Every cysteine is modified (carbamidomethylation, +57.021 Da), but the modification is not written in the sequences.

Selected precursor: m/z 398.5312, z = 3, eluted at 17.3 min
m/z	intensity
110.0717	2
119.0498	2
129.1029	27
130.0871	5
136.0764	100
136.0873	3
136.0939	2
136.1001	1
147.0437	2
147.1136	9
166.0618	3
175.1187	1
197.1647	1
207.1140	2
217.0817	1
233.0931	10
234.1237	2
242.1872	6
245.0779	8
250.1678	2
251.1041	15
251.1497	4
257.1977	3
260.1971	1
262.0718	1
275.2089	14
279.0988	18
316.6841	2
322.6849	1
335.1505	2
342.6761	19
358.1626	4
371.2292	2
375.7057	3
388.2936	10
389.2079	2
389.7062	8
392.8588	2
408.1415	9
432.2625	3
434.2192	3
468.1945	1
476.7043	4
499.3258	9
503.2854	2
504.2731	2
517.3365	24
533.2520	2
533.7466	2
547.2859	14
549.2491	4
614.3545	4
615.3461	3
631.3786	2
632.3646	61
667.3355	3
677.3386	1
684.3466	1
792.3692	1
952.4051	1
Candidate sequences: {"KICDKDVCR": "90%"}
PTMs: only the fixed ones
Mass error: +2.1 ppm
Share of listed intensity explained: 6%
Backbone bonds with an ion: 8 of 8
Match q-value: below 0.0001
Stretches of unproven order: none
Fragment annotation: 175.1187: y1 | 242.1872: b2 | 335.1505: y2 | 392.8588: p-NH3³⁺ | 434.2192: y3 | 468.1945: y7-NH3²⁺ | 476.7043: y7²⁺ | 533.2520: y8²⁺ | 549.2491: y4 | 677.3386: y5 | 792.3692: y6 | 952.4051: y7

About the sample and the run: Enzyme: trypsin. These are HCD spectra acquired on Orbitrap Fusion Lumos.